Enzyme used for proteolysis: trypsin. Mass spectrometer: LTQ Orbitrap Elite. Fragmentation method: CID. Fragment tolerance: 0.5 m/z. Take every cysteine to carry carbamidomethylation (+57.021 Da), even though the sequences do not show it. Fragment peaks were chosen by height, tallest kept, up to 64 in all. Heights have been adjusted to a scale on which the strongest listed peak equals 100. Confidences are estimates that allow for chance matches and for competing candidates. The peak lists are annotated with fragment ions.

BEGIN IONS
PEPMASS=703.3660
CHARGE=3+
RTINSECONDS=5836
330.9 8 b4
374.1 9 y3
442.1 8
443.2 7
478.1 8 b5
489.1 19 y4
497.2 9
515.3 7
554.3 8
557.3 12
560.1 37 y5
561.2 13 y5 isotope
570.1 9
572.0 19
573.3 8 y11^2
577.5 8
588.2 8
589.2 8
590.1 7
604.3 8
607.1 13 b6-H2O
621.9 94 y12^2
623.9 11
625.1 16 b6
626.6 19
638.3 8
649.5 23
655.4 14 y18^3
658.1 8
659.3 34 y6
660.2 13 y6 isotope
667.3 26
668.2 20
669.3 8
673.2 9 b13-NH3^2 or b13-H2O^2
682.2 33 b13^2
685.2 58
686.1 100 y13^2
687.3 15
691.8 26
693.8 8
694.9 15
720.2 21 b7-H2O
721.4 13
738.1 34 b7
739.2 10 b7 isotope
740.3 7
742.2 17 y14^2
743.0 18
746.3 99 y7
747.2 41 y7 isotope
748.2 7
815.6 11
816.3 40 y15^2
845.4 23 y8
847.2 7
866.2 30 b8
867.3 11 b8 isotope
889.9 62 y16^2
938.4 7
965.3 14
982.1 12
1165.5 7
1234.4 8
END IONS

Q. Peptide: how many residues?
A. The peptide is 20 residues long.

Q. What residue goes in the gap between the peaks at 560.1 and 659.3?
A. The gap is 99.2, which matches valine (V), residue mass 99.1.

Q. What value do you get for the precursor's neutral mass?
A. 2107.076 Da = 3 × (m/z − 1.00728).

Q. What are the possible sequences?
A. GSSVM[Oxidation]FLKPGDQVSVADLNK (0.99)

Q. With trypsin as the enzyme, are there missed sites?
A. No site was missed.

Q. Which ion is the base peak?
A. Identity of m/z 686.1: y13^2 - the last 13 residues (KPGDQVSVADLNK), charge 2+.

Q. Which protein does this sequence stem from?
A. D-alanyl-D-alanine carboxypeptidase DacC (dacC, P08506), residues 107 to 126.